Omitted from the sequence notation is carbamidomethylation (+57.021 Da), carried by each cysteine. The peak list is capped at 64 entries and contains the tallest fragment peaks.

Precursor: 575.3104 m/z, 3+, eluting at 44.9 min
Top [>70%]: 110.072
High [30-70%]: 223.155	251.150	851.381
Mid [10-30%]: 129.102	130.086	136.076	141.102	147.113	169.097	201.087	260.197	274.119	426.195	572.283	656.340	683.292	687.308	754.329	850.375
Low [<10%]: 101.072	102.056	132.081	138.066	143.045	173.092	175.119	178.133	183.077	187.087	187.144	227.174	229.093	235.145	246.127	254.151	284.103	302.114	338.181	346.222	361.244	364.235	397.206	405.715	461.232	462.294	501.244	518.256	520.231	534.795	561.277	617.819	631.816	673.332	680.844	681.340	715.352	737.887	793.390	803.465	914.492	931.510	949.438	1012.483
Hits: {"HLLYEHQNNITTLK": "99%"}
Precursor error: +2.3 ppm; Neutral mass: 1722.909 Da
Matched peaks: imm Q 101.072; imm E 102.056; imm H 110.072; y1-H2O 129.102; y1-NH3 130.086; imm Y 136.076; y1 147.113; a2 223.155; internal LL 227.174; internal NN 229.093; b2 251.150; y2 260.197; b3-H2O 346.222; y3 361.244; b3 364.235; b6^2 397.206; b7^2 461.232; y4 462.294; b8^2 518.256; y9^2 534.795; b10^2 631.816; b5 656.340; b11-H2O^2 673.332; y11^2 680.844; y11^2 isotope 681.340; b6 793.390; y7 803.465; y8-NH3 914.492; y8 931.510

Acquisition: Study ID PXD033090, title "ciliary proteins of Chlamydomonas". Organism: Chlamydomonas reinhardtii. Sample details: strain: 21gr (CC-1690, mt+); genotype: wild type; material: cilia. The peptides come from proteins digested with trypsin. Setup: Q Exactive HF, HCD.